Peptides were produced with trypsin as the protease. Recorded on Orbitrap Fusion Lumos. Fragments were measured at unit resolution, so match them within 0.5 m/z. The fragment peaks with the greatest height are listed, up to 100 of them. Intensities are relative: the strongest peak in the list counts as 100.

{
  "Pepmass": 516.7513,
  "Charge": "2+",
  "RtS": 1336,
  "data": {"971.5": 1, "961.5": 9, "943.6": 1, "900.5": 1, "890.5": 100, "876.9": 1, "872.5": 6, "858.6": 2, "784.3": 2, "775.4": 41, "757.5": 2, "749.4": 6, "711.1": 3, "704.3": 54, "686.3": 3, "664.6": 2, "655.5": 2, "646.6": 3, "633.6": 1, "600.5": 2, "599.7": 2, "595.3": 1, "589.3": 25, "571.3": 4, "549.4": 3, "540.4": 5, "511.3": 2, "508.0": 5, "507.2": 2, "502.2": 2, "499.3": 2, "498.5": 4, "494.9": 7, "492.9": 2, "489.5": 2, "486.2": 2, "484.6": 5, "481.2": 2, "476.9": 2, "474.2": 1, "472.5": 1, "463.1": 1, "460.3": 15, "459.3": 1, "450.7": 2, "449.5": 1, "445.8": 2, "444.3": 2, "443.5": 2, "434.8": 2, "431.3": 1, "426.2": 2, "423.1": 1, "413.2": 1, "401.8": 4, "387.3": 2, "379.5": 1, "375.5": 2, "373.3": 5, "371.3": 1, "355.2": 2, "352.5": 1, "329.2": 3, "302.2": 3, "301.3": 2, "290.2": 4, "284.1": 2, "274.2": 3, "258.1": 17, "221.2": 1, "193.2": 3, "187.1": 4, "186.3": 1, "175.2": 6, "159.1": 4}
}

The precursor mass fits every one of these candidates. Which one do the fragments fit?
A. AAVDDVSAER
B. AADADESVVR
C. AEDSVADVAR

The answer is B. b and y ions that find a matching peak: 9 for A, 16 for B and 6 for C.

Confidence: 0.99
Peak labels:
- y8, 890.5
- y6, 704.3
- y7, 775.4
- y5, 589.3
- b3, 258.1
- y4, 460.3
- y9, 961.5
- y8-18, 872.5
- y1, 175.2
- y3, 373.3
- y5-18, 571.3
- y6-18, 686.3
- b4, 329.2
- y2, 274.2
- a4, 301.3
- y3-18, 355.2